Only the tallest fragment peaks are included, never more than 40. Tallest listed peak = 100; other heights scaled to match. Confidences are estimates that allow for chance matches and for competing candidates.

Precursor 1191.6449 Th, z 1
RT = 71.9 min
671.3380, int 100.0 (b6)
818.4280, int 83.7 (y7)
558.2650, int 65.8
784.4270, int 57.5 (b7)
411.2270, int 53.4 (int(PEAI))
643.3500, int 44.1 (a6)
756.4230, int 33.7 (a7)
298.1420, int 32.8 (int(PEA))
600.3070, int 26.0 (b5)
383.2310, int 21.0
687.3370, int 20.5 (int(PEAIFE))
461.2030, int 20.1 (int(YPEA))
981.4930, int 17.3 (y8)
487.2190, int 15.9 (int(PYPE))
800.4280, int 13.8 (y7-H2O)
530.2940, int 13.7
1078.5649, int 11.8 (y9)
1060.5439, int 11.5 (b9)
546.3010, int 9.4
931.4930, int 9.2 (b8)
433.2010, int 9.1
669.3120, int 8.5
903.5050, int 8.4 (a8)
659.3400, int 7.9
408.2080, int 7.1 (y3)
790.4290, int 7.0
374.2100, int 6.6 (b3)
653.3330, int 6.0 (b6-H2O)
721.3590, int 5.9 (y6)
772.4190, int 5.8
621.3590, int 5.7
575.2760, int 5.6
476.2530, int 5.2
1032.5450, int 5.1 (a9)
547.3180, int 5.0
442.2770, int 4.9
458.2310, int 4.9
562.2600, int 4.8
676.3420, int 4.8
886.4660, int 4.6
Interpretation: LPYPEAIFEL
Probability correct: 0.50
Also possible: LPYPEAIFEI, probability 0.50
Mass alone cannot separate the I and L versions.
Observed mass: 1190.638 Da

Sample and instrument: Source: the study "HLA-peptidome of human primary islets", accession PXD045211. Species of origin: Homo sapiens. Experimental condition: material: pancreatic islets; clinical group: non-diabetic donor; treatment: none (untreated); extract: HLA class I-bound peptides (W6/32 immunoprecipitation). No enzymatic digestion preceded the measurement of these peptides. Spectra from timsTOF SCP.